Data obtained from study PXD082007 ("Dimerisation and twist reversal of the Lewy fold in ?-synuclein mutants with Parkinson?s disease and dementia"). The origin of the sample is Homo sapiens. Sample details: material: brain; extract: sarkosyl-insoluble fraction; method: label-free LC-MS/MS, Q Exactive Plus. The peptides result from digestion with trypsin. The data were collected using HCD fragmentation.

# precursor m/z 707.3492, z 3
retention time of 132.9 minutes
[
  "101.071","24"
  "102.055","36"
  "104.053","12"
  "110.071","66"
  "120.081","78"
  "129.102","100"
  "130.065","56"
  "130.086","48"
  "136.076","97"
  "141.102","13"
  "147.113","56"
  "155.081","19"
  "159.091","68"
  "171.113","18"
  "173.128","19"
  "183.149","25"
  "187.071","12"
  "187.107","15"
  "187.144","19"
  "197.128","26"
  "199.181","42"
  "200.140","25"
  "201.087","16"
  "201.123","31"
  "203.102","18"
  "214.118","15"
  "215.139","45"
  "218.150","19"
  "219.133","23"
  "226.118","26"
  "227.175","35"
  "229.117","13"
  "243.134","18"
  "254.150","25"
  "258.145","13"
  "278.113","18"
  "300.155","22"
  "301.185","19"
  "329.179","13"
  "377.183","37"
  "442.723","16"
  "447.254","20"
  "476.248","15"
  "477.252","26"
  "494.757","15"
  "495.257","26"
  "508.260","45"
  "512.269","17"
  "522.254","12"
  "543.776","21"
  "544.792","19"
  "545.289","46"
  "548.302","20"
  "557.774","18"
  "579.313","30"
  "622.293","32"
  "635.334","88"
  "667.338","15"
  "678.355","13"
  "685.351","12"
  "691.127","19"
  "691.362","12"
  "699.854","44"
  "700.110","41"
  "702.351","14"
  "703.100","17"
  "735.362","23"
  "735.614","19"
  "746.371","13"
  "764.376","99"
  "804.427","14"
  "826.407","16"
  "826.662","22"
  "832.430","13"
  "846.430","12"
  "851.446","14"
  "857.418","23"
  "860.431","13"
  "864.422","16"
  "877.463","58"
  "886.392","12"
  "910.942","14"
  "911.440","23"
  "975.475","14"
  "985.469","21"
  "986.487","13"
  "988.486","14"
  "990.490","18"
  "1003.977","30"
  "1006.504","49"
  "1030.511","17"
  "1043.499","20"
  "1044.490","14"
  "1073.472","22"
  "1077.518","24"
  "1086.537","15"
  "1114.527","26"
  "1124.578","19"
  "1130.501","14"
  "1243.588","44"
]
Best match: LGEIRQC[Carbamidomethyl]WAELESTTQAK
Conf.: 0.99
Close rivals: none
Mods: carbamidomethylation on C7; Calculated monoisotopic mass: 2119.0368 Da; Precursor error: -5.2 ppm; Bond coverage: 13 of 17; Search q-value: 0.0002; Protein: Spectrin beta chain, non-erythrocytic 4 (SPTBN4, Q9H254); Protein's organism: Homo sapiens; Observed mass: 2119.026 Da; Order not fixed by the main ion series: I4-C7, T15-Q16
What each peak is: imm(Q) (101.07) | imm(E) (102.06) | y1-H2O (129.10) | y1-NH3 (130.09) | y1 (147.11) | imm(W) (159.09) | b2 (171.11) | y2-H2O (200.14) | y2-NH3 (201.12) | y2 (218.15) | b3 (300.16) | y3-NH3 (329.18) | y4 (447.25) | y9-H2O 2+ (494.76) | b8 2+ (522.25) | y5 (548.30) | b9 2+ (557.77) | b10 2+ (622.29) | y6 (635.33) | y7-H2O (746.37) | y7 (764.38) | b7 (857.42) | y8-NH3 (860.43) | y8 (877.46) | y15 2+ (910.94) | y15 2+ iso1 (911.44) | y16 2+ (975.48) | y9-H2O (988.49) | y17 2+ (1003.98) | y9 (1006.50) | b8 (1043.50) | b9 (1114.53) | b10 (1243.59)